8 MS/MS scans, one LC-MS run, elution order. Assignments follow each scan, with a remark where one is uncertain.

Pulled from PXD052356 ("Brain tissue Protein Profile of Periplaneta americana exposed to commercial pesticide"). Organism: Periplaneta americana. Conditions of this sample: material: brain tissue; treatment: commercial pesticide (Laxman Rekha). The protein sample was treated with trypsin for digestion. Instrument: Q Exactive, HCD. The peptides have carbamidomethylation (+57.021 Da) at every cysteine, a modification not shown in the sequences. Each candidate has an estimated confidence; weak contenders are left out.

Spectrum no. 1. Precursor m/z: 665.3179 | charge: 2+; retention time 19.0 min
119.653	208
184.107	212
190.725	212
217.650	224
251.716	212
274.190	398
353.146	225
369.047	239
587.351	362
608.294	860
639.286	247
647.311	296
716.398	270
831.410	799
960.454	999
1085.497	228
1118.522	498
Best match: NPGTEN[+0.9840]EAIEVR
Chance of being right: 99%
Explained intensity: 71%
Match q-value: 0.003
Fragment assignments:
* 960.454 = y8
* 608.294 = y11^2+
* 831.410 = y7
* 1118.522 = y10
* 274.190 = y2
* 587.351 = y5
* 716.398 = y6
* 353.146 = b4-NH3
* 184.107 = a2

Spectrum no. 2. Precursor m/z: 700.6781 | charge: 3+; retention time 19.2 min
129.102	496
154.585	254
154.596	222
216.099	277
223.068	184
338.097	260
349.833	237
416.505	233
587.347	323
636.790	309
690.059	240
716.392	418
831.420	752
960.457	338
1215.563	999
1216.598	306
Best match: NEQGTLKNPGTEN[+0.9840]EAIEVR
Chance of being right: 90%
Explained intensity: 53%
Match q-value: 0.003
Fragment assignments:
* 1215.563 = y11
* 831.420 = y7
* 716.392 = y6
* 960.457 = y8
* 587.347 = y5
* 216.099 = a2

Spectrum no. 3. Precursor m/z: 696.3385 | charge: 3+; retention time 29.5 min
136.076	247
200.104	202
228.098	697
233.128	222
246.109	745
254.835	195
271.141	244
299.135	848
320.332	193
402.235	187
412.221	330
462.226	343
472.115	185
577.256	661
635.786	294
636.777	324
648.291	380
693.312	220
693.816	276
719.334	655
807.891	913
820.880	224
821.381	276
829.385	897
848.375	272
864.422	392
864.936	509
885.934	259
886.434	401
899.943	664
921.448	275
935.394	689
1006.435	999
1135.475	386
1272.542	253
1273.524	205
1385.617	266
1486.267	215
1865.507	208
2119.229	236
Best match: SGTALTK[+43.0058]LHEASEAADEASR
Chance of being right: 90%
Explained intensity: 67%
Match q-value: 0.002
Fragment assignments:
* 1006.435 = y10
* 829.385 = y15^2+
* 299.135 = b4-H2O
* 246.109 = b3
* 228.098 = b3-H2O
* 935.394 = y9
* 577.256 = y5
* 719.334 = y7
* 886.434 = y16^2+ isotope
* 1135.475 = y11
* 648.291 = y6
* 462.226 = y4
* 412.221 = b5-H2O
* 636.777 = y12^2+
* 693.816 = y13^2+ isotope
* 821.381 = y15-NH3^2+ isotope
* 921.448 = y17^2+
* 848.375 = y8
* 1385.617 = y13
* 885.934 = y16^2+
* 1272.542 = y12
* 820.880 = y15-NH3^2+
* 693.312 = y13^2+

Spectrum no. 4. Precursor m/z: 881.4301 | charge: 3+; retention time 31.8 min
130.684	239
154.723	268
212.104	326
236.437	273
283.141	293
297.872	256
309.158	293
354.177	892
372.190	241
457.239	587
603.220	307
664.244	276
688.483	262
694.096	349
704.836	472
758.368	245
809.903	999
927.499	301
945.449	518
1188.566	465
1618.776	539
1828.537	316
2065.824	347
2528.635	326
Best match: GGPAAYSTFTAPIGYGSVGSTHESTVK
Chance of being right: 90%
Explained intensity: 48%
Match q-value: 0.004
Fragment assignments:
* 809.903 = y16^2+
* 354.177 = b5
* 1618.776 = y16
* 945.449 = y9
* 704.836 = y14^2+
* 1188.566 = y12
* 212.104 = b3
* 283.141 = b4

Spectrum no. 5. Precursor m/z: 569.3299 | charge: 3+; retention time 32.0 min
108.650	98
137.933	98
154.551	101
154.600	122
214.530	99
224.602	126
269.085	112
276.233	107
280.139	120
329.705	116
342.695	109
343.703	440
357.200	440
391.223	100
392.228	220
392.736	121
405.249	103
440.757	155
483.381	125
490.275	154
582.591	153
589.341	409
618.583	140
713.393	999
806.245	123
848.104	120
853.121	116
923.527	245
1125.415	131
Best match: AAHLPVPPPIPEAIQR
Chance of being right: 90%
Explained intensity: 60%
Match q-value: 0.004
Fragment assignments:
* 713.393 = y6
* 357.200 = y6^2+
* 343.703 = b7^2+
* 589.341 = b6
* 923.527 = y8
* 392.228 = b8^2+
* 440.757 = b9^2+
* 490.275 = b5
* 280.139 = b3
* 405.249 = internal PPPI

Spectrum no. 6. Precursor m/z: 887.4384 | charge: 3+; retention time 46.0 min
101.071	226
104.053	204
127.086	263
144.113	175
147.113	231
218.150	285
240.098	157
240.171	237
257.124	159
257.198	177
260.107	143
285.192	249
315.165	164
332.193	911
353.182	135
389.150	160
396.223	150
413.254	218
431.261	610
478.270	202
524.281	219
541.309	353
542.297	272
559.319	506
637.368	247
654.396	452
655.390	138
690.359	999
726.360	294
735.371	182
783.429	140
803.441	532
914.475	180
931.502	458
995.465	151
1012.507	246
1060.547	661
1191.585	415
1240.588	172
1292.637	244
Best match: K[+43.0058]IQQIENDLDQTMEQLMQVNAK
Chance of being right: 70%
Not ruled out: [+43.0058]-KIQQIENDLDQTMEQLMQVNAK, probability 20%
Localization is not certain.
Fragment assignments (best match):
* 690.359 = y6
* 332.193 = y3
* 1060.547 = y9
* 431.261 = y4
* 803.441 = y7
* 559.319 = y5
* 931.502 = y8
* 654.396 = b5
* 1191.585 = y10
* 541.309 = b4
* 726.360 = b12-H2O^2+
* 218.150 = y2
* 542.297 = y5-NH3
* 285.192 = b2
* 637.368 = b5-NH3
* 1012.507 = b8
* 1292.637 = y11
* 147.113 = y1
* 101.071 = imm. Q
* 524.281 = b4-NH3
* 413.254 = b3
* 104.053 = imm. M
* 735.371 = b12^2+
* 914.475 = y8-NH3
* 257.198 = a2
* 144.113 = a1
* 315.165 = y3-NH3
* 389.150 = internal MEQ
* 257.124 = internal QQ
* 396.223 = b3-NH3
* 260.107 = internal MQ
* 783.429 = b6

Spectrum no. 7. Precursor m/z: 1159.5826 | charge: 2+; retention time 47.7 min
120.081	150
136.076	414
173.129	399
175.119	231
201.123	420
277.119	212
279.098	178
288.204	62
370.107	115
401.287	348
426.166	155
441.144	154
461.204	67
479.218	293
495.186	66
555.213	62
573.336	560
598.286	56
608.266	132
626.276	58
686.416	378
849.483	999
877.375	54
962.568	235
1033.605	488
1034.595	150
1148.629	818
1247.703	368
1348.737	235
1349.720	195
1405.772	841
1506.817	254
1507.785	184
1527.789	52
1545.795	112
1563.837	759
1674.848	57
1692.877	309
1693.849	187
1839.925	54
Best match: SIYDFEGTGTVDAIYLGDILR
Chance of being right: 99%
Explained intensity: 87%
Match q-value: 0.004
Fragment assignments:
* 849.483 = y7
* 1405.772 = y13
* 1148.629 = y10
* 1563.837 = y15
* 573.336 = y5
* 1033.605 = y9
* 201.123 = b2
* 136.076 = imm. Y
* 173.129 = a2
* 686.416 = y6
* 1247.703 = y11
* 401.287 = y3
* 1692.877 = y16
* 479.218 = b4
* 1506.817 = y14
* 962.568 = y8
* 1348.737 = y12
* 175.119 = y1
* 277.119 = internal FE
* 279.098 = internal YD
* 426.166 = internal YDF
* 120.081 = imm. F
* 608.266 = b5-H2O
* 461.204 = b4-H2O
* 288.204 = y2
* 555.213 = internal YDFE
* 626.276 = b5
* 598.286 = a5

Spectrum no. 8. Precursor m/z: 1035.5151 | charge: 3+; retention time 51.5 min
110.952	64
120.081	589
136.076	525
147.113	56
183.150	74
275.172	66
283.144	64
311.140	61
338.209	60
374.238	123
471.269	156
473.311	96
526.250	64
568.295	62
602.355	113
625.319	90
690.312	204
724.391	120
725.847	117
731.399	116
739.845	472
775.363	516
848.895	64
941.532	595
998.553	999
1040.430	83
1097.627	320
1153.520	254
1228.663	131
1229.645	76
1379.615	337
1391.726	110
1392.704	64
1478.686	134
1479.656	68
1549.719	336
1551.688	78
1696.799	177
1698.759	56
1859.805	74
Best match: QILN[+0.9840]GDFDHLPEVAFYM[+15.9949]VGPIEEVVQK
Chance of being right: 65%
Not ruled out: Q[+0.9840]ILNGDFDHLPEVAFYM[+15.9949]VGPIEEVVQK, probability 10%; QILNGDFDH[+15.9949]LPEVAFYMVGPIEEVVQK at M+1, probability 10%
Fragment assignments (best match):
* 998.553 = y9
* 941.532 = y8
* 120.081 = imm. F
* 136.076 = imm. Y
* 1097.627 = y10
* 471.269 = y8^2+
* 374.238 = y3
* 731.399 = y6
* 602.355 = y5
* 473.311 = y4
* 275.172 = y2
* 283.144 = internal FY-CO
* 311.140 = internal FY
* 338.209 = b3-NH3
* 147.113 = y1